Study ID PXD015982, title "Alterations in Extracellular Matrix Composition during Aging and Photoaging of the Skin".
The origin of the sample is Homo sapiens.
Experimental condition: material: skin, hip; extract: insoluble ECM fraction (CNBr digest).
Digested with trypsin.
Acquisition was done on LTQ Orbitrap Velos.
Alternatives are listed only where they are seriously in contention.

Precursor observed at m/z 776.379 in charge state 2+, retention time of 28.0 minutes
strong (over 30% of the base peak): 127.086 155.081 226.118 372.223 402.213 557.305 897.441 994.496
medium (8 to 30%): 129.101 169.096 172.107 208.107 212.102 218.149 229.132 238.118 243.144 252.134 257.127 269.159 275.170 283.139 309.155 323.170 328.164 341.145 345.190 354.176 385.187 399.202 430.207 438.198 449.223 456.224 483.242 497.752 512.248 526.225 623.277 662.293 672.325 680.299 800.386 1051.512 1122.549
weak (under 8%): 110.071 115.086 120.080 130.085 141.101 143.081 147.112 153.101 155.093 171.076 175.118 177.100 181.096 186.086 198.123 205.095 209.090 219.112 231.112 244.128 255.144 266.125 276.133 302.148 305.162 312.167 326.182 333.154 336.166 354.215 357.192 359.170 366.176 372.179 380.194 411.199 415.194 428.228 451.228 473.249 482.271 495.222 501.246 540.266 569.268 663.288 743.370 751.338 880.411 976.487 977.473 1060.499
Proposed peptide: GPAGFAGPPGADGQPGAK
Certainty: almost certain, 99%
Modifications: none
Monoisotopic mass: 1550.7478 Da
Bonds covered: 15 of 17
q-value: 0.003
Measured neutral mass: 1550.743 Da
Cleavage: one end was not made by the enzyme
Order not fixed by the main ion series: G1-P2, G13-Q14
Peak assignments: y1 = 147.112, y2 = 218.149, y3 = 275.170, y4 = 372.223, y6 = 557.305, y7 = 672.325, y8 = 743.370, y9 = 800.386, y10 = 897.441, y10(2+) = 449.223, y11 = 994.496, y11(2+) = 497.752, y12 = 1051.512, y13 = 1122.549, b2 = 155.081, b3 = 226.118, b4 = 283.139, b5 = 430.207, b6 = 501.246, y1-H2O = 129.101, y1-NH3 = 130.085, y4-H2O = 354.215, y10-NH3 = 880.411, y11-H2O = 976.487, y11-NH3 = 977.473, b3-H2O = 208.107, a2 = 127.086, a3 = 198.123, a4 = 255.144, a5 = 402.213, a6 = 473.249, int PA-CO = 141.101, int PA = 169.096, int GF-CO = 177.100, int GQ = 186.086, int GF = 205.095, int FA = 219.112, int GPP = 252.134, int AGF = 276.133, int GPPG = 309.155, int AGPP = 323.170, int GFAG = 333.154, int PGAD = 341.145, int QPGA = 354.176, int PPGAD = 438.198, int PPGADG = 495.222, int PGADGQ = 526.225, immonium F = 120.080